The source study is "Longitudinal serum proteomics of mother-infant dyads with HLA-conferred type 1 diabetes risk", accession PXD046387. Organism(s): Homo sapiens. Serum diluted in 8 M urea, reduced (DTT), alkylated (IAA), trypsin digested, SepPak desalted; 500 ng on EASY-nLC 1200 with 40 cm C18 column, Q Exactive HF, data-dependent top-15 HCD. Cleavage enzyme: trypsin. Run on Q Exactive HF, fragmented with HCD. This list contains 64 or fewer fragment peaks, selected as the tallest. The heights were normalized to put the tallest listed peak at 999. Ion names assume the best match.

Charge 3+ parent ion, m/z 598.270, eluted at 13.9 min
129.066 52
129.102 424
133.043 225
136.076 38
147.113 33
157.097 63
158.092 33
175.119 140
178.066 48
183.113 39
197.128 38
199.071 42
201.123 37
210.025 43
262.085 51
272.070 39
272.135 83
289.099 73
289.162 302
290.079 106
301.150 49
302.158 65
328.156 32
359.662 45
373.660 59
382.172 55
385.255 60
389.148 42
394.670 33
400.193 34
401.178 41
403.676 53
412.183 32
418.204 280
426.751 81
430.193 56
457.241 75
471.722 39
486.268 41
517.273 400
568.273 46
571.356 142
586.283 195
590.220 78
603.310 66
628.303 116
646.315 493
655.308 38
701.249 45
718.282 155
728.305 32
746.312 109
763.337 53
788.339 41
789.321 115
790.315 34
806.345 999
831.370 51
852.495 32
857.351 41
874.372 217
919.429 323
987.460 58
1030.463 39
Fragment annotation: 129.102 [a2], 133.043 [immonium C(cam)], 157.097 [b2], 158.092 [y1-NH3], 175.119 [y1], 262.085 [internal-EC(+57.02)-CO], 272.070 [internal-EC(+57.02)-H2O], 272.135 [y2-NH3], 289.099 [internal-C(+57.02)Q], 289.162 [y2], 290.079 [internal-EC(+57.02)], 301.150 [internal-KGD], 373.660 [b7^2], 389.148 [internal-C(+57.02)EV], 394.670 [y6-H2O^2], 400.193 [y3-H2O], 401.178 [y3-NH3], 403.676 [y6^2], 418.204 [y3], 430.193 [internal-KGDE], 457.241 [b5], 517.273 [y4], 568.273 [b6-H2O], 586.283 [b6], 628.303 [y5-H2O], 646.315 [y5], 728.305 [b7-H2O], 746.312 [b7], 788.339 [y6-H2O], 789.321 [y6-NH3], 806.345 [y6], 857.351 [b8-NH3], 874.372 [b8], 919.429 [y7], 987.460 [b9], 1030.463 [y8-NH3]
Call: GVKGDEC(+57.02)QLC(+57.02)EVENR (secure)
Modifications: carbamidomethylation on C7 and carbamidomethylation on C10
Theoretical neutral mass: 1791.7880 Da
Bonds covered: 11 of 14
Measured neutral mass: 1791.788 Da
Residues the ladder does not order: G1-V2, K3-D5